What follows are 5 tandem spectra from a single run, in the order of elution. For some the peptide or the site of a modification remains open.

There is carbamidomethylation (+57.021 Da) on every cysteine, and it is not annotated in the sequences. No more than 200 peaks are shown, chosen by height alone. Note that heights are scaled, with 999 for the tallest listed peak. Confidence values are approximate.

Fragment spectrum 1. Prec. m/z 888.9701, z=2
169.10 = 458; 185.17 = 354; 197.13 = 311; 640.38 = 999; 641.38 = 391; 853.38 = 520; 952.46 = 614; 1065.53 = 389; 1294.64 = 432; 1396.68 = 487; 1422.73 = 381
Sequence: QLLQQTLVSSGTMTNR, strong
Modified residues: none
Marked peaks:
853.38,y8
952.46,y9
1065.53,y10
1294.64,y12
1422.73,y13

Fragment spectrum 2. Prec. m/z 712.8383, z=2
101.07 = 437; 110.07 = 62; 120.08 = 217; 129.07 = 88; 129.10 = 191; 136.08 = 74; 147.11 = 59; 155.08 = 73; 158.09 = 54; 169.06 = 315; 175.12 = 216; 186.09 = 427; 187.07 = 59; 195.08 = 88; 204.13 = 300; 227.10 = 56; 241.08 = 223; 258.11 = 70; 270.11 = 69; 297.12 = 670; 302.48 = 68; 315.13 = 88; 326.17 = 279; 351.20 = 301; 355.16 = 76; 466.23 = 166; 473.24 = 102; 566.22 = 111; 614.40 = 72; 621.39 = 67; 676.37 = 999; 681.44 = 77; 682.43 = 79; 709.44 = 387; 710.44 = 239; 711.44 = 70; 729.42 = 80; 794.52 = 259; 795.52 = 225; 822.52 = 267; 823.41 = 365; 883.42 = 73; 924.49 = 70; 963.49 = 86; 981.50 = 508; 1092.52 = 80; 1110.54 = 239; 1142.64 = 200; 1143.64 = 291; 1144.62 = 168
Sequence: EGQEGTFPLDFGK, very strong
Modified residues: none
Marked peaks:
101.07,imm(Q)
120.08,imm(F)
129.10,y1-H2O
147.11,y1
158.09,internal GQ-CO
169.06,b2-H2O
186.09,internal GQ
187.07,b2
204.13,y2
258.11,internal QE
297.12,b3-H2O
315.13,b3
326.17,internal PLD
351.20,y3
466.23,y4
473.24,internal FPLD
676.37,y6
924.49,y8
963.49,y9-H2O
981.50,y9
1092.52,y10-H2O
1110.54,y10

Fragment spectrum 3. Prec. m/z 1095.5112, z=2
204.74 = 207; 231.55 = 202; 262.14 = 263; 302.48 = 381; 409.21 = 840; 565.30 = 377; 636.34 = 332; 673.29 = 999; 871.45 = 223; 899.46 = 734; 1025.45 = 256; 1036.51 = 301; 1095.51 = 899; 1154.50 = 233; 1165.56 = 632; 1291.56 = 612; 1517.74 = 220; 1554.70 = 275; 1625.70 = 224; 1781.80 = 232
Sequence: TREGNDLIHEMEEAGVFDK, strong
Modified residues: none
Marked peaks:
262.14,y2
409.21,y3
565.30,y5
636.34,y6
673.29,b6
899.46,b8
1025.45,y9
1036.51,b9
1095.51,precursor++
1154.50,y10
1165.56,b10
1291.56,y11
1517.74,y13
1554.70,b13
1625.70,b14
1781.80,b16

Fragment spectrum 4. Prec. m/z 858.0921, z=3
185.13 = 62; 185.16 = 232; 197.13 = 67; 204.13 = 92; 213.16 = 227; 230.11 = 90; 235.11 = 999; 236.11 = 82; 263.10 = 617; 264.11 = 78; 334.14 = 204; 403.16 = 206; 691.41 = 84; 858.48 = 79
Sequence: DFASVTQFAADHYEVTVLSSSLGK, weak
Marked peaks:
185.16,internal VL-CO
204.13,y2
213.16,internal VL
230.11,internal TQ
235.11,a2
236.11,a2 13C
263.10,b2
264.11,b2 13C
334.14,b3
403.16,b4-H2O
691.41,y7

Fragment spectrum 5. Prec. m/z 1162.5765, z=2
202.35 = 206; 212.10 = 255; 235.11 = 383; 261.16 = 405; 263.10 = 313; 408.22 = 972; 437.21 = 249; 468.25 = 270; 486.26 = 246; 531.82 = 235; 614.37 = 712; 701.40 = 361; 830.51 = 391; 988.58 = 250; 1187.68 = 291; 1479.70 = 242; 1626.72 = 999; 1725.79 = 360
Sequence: AVLDSLVFQEDDGSFSPWLAK, strong
Modified residues: none
Marked peaks:
235.11,internal SF
468.25,b5-H2O
486.26,b5
614.37,y5
701.40,y6
1479.70,y13
1626.72,y14
1725.79,y15

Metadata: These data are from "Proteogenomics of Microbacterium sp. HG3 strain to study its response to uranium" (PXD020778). The sample was taken from Microbacterium sp. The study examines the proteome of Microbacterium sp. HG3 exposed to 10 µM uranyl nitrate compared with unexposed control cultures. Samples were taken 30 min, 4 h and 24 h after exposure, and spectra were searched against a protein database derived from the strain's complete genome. The sample: strain: HG3. The enzyme used for digestion was trypsin. Acquired on Q Exactive HF.